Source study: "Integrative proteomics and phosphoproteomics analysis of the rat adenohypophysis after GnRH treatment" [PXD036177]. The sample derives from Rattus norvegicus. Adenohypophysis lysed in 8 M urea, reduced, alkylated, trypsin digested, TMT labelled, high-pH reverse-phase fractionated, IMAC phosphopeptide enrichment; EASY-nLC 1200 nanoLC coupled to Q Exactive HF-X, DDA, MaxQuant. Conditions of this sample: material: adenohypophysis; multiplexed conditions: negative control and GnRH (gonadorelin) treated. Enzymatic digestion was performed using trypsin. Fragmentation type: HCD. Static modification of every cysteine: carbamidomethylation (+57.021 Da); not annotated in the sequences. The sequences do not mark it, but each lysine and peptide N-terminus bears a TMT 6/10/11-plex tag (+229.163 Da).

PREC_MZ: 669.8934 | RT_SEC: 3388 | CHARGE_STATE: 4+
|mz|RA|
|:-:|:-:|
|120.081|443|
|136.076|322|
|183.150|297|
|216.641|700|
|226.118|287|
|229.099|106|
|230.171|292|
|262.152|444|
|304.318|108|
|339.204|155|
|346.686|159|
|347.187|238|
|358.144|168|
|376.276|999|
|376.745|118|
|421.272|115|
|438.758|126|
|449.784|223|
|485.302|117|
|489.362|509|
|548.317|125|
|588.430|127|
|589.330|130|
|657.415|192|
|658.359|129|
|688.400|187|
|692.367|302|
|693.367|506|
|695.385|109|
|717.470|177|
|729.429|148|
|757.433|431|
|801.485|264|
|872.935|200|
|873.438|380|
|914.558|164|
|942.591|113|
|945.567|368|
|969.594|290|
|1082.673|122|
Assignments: {"376.276": "y1", "489.362": "y2", "588.430": "y3", "717.470": "y4", "945.567": "y6", "657.415": "b5", "969.594": "b9", "1082.673": "b10", "358.144": "internal PME", "136.076": "imm Y", "230.171": "intact tag"}
Top hit: LVAGSLAGAIAQSSIYPMEVLK
Posterior probability: 0.90
Formula: C116[13C]8H208N26[15N]2O34S; Share of listed intensity explained: 34%; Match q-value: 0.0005; Taxon: Rattus norvegicus; Measured neutral mass: 2675.544 Da; Order not shown by the fragments: L1-S5, L6-A9, A11-Y16, P17-M18
Probably mixed in: IEEGVPQLLIVLTAER (3+), giving y5 589.330, b4 658.359, y6 688.400, b5 757.433, y7 801.485